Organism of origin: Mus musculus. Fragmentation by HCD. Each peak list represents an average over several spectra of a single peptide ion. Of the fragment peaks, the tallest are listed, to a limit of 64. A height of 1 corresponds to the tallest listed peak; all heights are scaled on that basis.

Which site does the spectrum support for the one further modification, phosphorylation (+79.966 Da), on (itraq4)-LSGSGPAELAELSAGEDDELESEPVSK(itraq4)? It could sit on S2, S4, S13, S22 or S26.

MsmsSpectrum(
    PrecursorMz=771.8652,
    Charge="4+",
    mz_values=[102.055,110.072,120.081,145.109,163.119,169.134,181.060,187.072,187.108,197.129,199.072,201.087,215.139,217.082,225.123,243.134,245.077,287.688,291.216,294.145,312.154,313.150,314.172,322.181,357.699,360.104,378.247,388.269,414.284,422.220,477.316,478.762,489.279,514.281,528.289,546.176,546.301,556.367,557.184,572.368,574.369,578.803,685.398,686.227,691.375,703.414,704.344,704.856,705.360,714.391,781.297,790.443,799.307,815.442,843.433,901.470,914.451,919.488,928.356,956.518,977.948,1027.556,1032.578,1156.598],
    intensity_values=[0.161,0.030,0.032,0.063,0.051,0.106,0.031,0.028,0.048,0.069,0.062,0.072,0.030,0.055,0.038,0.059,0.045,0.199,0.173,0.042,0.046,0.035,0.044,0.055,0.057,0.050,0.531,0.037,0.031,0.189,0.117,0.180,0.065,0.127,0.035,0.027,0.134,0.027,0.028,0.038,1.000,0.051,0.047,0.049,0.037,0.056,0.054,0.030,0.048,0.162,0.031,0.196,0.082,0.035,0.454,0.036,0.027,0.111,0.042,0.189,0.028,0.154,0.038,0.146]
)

The modification is placed on S13, which gives (itraq4)-LSGSGPAELAELS(ph)AGEDDELESEPVSK(itraq4). A modification at S13 accounts for b7 at 714.391, b8 at 843.433 and b9 at 956.518, whereas one at S4 does not. Placement on S13 fits y6 at 790.443, y7 at 919.488 and y8 at 1032.578; placement on S22 does not. The ion evidence from b7 at 714.391, b8 at 843.433 and b9 at 956.518 matches a modified S13 and not a modification on S2.

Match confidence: confident, 99%
Fragment ions: [(574.369, "y4"), (378.247, "y2"), (843.433, "b8"), (287.688, "y4++"), (790.443, "y6"), (956.518, "b9"), (291.216, "y1"), (714.391, "b7"), (102.055, "imm(E)"), (1027.556, "b10"), (1156.598, "b11"), (546.301, "b5"), (477.316, "y3"), (919.488, "y7"), (169.134, "internal-PV-CO"), (201.087, "internal-AE"), (197.129, "internal-PV"), (489.279, "b4"), (145.109, "tag ion"), (199.072, "internal-ES-H2O"), (243.134, "internal-EL"), (703.414, "y5"), (217.082, "internal-ES"), (360.104, "internal-EDD"), (187.108, "internal-VS"), (685.398, "y5-H2O"), (245.077, "internal-ED"), (314.172, "internal-AEL"), (1032.578, "y8"), (225.123, "internal-EL-H2O"), (901.470, "y7-H2O"), (313.150, "internal-SGPA"), (528.289, "b5-H2O"), (815.442, "a8"), (215.139, "internal-EL-CO"), (187.072, "internal-GE"), (556.367, "y4-H2O")]